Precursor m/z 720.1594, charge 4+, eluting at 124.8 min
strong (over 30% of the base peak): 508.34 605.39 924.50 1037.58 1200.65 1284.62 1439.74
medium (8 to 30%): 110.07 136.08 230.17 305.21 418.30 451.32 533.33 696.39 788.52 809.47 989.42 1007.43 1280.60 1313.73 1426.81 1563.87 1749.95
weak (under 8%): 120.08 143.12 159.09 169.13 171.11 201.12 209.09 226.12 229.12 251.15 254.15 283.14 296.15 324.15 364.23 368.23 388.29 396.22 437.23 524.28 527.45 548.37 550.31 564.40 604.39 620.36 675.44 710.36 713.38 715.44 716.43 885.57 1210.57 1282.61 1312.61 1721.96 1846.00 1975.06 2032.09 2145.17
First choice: [TMTpro]-LDYLDLYLIHWPQGLQPGK[TMTpro] - confident, 99%
Mods: a TMTpro tag on the N-terminus and a TMTpro tag on K19
Chemical formula: C125[13C]14H211N27[15N]4O34
Monoisotopic mass: 2876.6086 Da
Error: -0.0 ppm
Intensity explained: 70%
Backbone bonds with an ion: 17 of 18
Protein: Aldose reductase-related protein 2 (Akr1b8, P45377)
Position in protein: 102-120
Measured neutral mass: 2876.608 Da
Order taken from the database: P12-Q13
Assignments:
imm H: 110.07
imm Y: 136.08
int GL-CO: 143.12
imm W: 159.09
int GL: 171.11
int LD-CO: 201.12
int PQ: 226.12
int LD: 229.12
int IH: 251.15
int PQG: 283.14
int HW-CO: 296.15
cleaved tag: 305.21
int HW: 324.15
int LIH: 364.23
int PQGL: 396.22
b1: 418.30
int IHW: 437.23
y1: 451.32
y2: 508.34
int PQGLQ: 524.28
b2: 533.33
int LIHW: 550.31
y3: 605.39
b3: 696.39
y4-H2O: 715.44
y4-NH3: 716.43
b4: 809.47
b5: 924.50
b6: 1037.58
b7: 1200.65
b8: 1313.73
b9: 1426.81
b10: 1563.87
a11: 1721.96
b11: 1749.95
b13: 1975.06
b14: 2032.09
b15: 2145.17

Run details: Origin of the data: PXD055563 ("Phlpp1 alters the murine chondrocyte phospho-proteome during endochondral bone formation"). Species: Mus musculus. Sample conditions: material: chondrocytes; extract: total protein (unenriched); fraction: 07. Proteins were cut into peptides with trypsin. The spectra were recorded on Orbitrap Fusion Lumos.